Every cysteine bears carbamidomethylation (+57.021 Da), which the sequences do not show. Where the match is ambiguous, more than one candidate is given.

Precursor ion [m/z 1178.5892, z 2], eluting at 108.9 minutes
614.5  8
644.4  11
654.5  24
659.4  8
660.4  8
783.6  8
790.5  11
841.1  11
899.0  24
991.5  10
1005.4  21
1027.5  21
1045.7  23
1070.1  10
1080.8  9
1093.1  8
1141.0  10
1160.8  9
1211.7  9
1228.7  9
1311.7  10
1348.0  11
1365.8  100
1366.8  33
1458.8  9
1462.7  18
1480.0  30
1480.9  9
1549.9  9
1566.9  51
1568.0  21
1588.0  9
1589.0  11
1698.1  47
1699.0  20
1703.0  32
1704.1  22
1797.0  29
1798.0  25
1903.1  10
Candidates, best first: {"FAELVVMSNPSK[+8.0142]FEDAEDIAK[+8.0142]": "99%"}
Molecular formula: C92[13C]12H162N20[15N]4O35S | Share of listed intensity explained: 79% | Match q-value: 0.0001 | Protein match: Uncharacterized protein (NWMN_1196, A0A0H3KG60) | Measured neutral mass: 2355.164 Da | Residues whose order the peaks leave open: F1-E3, L4-V5, P10-K12, A16-E17, D18-K21
Peak labels:
- y6, 654.5
- y9, 1045.7
- y12, 1365.8
- y13, 1480.0
- y14, 1566.9
- y15, 1698.1
- y16, 1797.0
- y16(2+), 899.0
- y18(2+), 1005.4
- b6, 659.4
- b7, 790.5
- b9, 991.5
- b12, 1311.7
- b13, 1458.8
- b14, 1588.0
- b15, 1703.0
- b17, 1903.1
- y14-17, 1549.9
- y12 iso1, 1366.8
- y13 iso1, 1480.9
- y14 iso1, 1568.0
- b14 iso1, 1589.0
- y15 iso1, 1699.0
- b15 iso1, 1704.1
- y16 iso1, 1798.0

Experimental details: Material from Staphylococcus aureus subsp. aureus str. Newman was analysed. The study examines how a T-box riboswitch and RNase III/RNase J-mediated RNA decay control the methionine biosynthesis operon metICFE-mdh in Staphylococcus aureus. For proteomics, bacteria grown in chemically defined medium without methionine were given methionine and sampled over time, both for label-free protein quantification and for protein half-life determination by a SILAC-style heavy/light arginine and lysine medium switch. Digestion of the proteins employed trypsin. Which fragmentation method? CID. Expect fragment mass errors of up to 0.5 m/z.